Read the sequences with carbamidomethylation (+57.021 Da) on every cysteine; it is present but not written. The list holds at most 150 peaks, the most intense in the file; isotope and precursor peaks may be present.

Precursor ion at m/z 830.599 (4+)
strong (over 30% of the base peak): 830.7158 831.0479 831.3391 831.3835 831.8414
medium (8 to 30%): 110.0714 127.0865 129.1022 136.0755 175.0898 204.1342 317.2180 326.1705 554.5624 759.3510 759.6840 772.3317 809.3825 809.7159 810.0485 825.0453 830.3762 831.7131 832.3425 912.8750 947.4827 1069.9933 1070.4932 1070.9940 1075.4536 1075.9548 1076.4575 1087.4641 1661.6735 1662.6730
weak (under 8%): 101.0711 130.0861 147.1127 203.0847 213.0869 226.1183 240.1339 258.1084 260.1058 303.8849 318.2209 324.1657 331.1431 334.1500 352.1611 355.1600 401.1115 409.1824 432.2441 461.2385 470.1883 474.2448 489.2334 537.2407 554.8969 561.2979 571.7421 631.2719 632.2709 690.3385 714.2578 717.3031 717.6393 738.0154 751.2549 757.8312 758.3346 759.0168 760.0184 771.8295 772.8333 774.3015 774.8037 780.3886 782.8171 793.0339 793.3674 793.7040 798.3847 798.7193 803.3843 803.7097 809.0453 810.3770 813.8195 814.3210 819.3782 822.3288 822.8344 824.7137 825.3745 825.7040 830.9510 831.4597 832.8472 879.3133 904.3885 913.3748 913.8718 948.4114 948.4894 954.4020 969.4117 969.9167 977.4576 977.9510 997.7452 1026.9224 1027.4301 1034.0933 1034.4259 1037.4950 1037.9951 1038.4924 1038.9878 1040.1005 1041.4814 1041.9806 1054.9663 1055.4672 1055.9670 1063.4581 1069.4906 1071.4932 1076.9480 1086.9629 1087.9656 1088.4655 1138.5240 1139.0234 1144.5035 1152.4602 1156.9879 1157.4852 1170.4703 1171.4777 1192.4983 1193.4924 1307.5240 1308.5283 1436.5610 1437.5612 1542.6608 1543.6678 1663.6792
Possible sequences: {"AMQECMQKYPDLYPQEDEDEEEEREK": "confident, 99%"}
Modifications: only the fixed ones | Formula: C137H207N35O55S3 | Calculated mass: 3318.3639 Da | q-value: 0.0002 | Protein's organism: Homo sapiens | Precursor neutral mass: 3318.367 Da | Residues whose order the peaks leave open: A1-M2, E4-M6, E23-E25
Marked peaks: 147.1127 = y1 | 561.2979 = y4 | 690.3385 = y5 | 819.3782 = y6 | 948.4114 = y7 | 1063.4581 = y8 | 355.1600 = y8³⁺ | 1192.4983 = y9 | 1307.5240 = y10 | 1436.5610 = y11 | 782.8171 = y12²⁺ | 1661.6735 = y13 | 554.5624 = y13³⁺ | 912.8750 = y14²⁺ | 969.4117 = y15²⁺ | 1026.9224 = y16²⁺ | 1075.4536 = y17²⁺ | 717.3031 = y17³⁺ | 1156.9879 = y18²⁺ | 203.0847 = b2 | 331.1431 = b3 | 751.2549 = b6 | 879.3133 = b7 | 1170.4703 = b9 | 129.1022 = y1-H2O | 130.0861 = y1-NH3 | 774.3015 = y12-NH3²⁺ | 822.3288 = y13-H2O²⁺ | 1152.4602 = b9-H2O | 175.0898 = a2 | 326.1705 = int. PDL | 470.1883 = int. PQED | 489.2334 = int. YPDL | 714.2578 = int. PQEDED | 101.0711 = Q immonium | 136.0755 = Y immonium | 554.8969 = y13³⁺+i | 717.6393 = y17³⁺+i | 774.8037 = y12-NH3²⁺+i | 822.8344 = y13-H2O²⁺+i | 913.3748 = y14²⁺+i | 913.8718 = y14²⁺+2i | 969.9167 = y15²⁺+i | 1027.4301 = y16²⁺+i | 1075.9548 = y17²⁺+i | 1076.4575 = y17²⁺+2i | 1157.4852 = y18²⁺+i | 1171.4777 = b9+i | 1193.4924 = y9+i | 1308.5283 = y10+i | 1437.5612 = y11+i | 1662.6730 = y13+i | 1663.6792 = y13+2i

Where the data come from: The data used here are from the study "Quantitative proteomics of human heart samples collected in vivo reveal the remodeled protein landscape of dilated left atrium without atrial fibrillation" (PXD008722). Species of origin: Homo sapiens. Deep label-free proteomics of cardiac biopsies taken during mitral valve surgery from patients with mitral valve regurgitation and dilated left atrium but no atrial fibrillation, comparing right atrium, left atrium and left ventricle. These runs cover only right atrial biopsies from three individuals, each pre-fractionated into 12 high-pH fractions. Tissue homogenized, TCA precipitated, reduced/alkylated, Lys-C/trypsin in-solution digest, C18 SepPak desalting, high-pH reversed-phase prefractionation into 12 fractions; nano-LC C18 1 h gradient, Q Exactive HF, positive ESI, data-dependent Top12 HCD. Experimental condition: material: right atrium biopsy; clinical group: mitral valve regurgitation; fraction: 4. Digestion: trypsin. Fragmentation method: HCD.